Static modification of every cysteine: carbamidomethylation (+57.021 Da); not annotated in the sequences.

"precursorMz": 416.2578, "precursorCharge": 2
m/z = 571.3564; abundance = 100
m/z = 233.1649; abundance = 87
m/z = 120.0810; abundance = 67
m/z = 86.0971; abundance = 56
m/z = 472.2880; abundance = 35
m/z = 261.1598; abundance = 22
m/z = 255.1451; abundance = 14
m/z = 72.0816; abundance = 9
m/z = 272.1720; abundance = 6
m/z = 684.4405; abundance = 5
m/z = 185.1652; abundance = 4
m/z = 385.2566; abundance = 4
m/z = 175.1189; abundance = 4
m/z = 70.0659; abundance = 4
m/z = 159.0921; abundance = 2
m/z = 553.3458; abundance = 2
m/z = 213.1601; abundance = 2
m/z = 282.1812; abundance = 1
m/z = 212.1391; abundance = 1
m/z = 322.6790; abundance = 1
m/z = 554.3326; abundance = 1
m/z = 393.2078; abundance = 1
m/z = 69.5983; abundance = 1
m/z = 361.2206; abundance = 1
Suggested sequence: FIVSLPR
Est. probability: 99%
Formula: C40H66N10O9; Calculated mass: 830.5014 Da; Matched intensity: 98%; Bonds covered: 6 of 6
Assigned peaks: 175.1189 = y1+ | 272.1720 = y2+ | 385.2566 = y3+ | 472.2880 = y4+ | 571.3564 = y5+ | 684.4405 = y6+ | 261.1598 = b2+ | 255.1451 = y2-NH3+ | 553.3458 = y5-H2O+ | 554.3326 = y5-NH3+ | 233.1649 = a2+ | 185.1652 = internal IV-CO | 213.1601 = internal IV | 70.0659 = imm P | 72.0816 = imm V | 86.0971 = imm L/I | 120.0810 = imm F

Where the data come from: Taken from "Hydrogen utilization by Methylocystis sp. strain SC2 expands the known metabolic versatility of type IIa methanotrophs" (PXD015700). Organism of origin: Methylocystis hydrogenophila. Sample conditions: strain: SC2; material: cells. The peptides come from proteins digested with trypsin. The mass spectrometer was Q Exactive.